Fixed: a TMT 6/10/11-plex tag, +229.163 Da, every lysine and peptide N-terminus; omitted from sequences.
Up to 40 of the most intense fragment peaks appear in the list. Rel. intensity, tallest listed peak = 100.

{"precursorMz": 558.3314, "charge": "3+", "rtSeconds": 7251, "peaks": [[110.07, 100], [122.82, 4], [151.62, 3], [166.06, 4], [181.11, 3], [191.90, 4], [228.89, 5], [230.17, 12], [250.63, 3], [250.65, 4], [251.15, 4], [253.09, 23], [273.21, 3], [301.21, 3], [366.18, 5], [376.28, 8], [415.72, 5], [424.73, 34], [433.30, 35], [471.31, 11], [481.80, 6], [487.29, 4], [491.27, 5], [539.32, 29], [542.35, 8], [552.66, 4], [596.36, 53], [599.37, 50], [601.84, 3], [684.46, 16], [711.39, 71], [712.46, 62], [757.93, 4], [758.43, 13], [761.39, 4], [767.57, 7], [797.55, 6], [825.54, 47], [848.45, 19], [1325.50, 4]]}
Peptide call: AGLAGLLHDYGK
Chance of being right: 0.99
Calculated monoisotopic mass: 1671.9714 Da
Error: +0.6 ppm
Bonds covered: 10 of 11
Taxon: Lacticaseibacillus rhamnosus
Observed mass: 1671.972 Da
Order not fixed by the main ion series: G2-L3
Interpreted peaks:
| m/z | ion |
|---|---|
| 110.07 | imm. H |
| 711.39 | y_4 |
| 712.46 | b_6 |
| 596.36 | y_3 |
| 599.37 | b_5 |
| 825.54 | b_7 |
| 433.30 | y_2 |
| 424.73 | y_5(2+) |
| 539.32 | b_9(2+) |
| 253.09 | int. HD |
| 848.45 | y_5 |
| 684.46 | a_6 |
| 230.17 | tag ion |
| 471.31 | b_3 |
| 376.28 | y_1 |
| 542.35 | b_4 |
| 797.55 | a_7 |
| 481.80 | b_8(2+) |
| 366.18 | int. LHD |
| 415.72 | y_5-H2O(2+) |
| 251.15 | int. LH |
| 301.21 | b_1 |
| 601.84 | y_9(2+) |
| 273.21 | a_1 |

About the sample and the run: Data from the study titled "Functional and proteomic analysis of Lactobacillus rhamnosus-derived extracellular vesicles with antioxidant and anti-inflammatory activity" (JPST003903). Source species: Lacticaseibacillus rhamnosus. Sample conditions: strain: BS-Pro-8 (KCTC 15876BP); material: bacterial vesicles (extracellular vesicles and cell-derived vesicles, pooled); method: TMT 6-plex, nano-LC C18, Orbitrap Exploris 480; tmt channels: extracellular vesicles and cell-derived vesicles. Proteins were proteolysed with trypsin. The method of fragmentation was HCD.